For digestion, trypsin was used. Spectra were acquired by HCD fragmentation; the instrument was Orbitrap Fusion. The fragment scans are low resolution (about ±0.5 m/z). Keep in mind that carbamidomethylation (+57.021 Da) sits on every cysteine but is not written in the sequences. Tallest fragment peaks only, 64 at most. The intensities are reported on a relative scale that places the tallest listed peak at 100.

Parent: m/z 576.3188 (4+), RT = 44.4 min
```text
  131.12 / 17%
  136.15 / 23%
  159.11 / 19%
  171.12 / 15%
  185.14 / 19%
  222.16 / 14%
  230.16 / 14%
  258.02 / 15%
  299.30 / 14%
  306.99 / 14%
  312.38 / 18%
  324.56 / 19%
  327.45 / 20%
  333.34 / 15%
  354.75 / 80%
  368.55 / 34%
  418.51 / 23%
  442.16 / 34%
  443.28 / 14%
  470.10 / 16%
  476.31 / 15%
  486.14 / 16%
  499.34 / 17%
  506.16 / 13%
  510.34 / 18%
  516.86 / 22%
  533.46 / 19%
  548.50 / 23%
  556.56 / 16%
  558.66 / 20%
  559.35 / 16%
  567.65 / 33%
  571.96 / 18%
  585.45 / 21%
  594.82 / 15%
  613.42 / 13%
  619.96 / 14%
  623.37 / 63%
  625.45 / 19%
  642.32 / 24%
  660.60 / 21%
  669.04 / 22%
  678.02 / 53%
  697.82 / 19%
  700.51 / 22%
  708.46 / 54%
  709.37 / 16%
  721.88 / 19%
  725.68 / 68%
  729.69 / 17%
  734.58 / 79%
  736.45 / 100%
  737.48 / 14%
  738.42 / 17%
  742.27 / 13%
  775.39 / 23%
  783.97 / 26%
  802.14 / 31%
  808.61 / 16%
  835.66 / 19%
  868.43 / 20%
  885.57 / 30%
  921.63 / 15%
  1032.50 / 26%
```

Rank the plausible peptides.
VVRPGGGIVLANHFGQSNGPVAR (confidence 0.99)

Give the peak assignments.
[(442.16, "y4+"), (499.34, "y5+"), (613.42, "y6+"), (885.57, "y9+"), (1032.50, "y10+"), (585.45, "y11++"), (642.32, "y12++"), (678.02, "y13++"), (734.58, "y14++"), (783.97, "y15++"), (623.37, "b7+"), (312.38, "b7++"), (736.45, "b8+"), (368.55, "b8++"), (835.66, "b9+"), (510.34, "b11++"), (567.65, "b12++"), (738.42, "b15++"), (802.14, "b16++"), (171.12, "a2+"), (700.51, "y7+ or b14-H2O++"), (571.96, "prec-H2O++++"), (443.28, "y4+ M+1"), (737.48, "b8+ M+1")]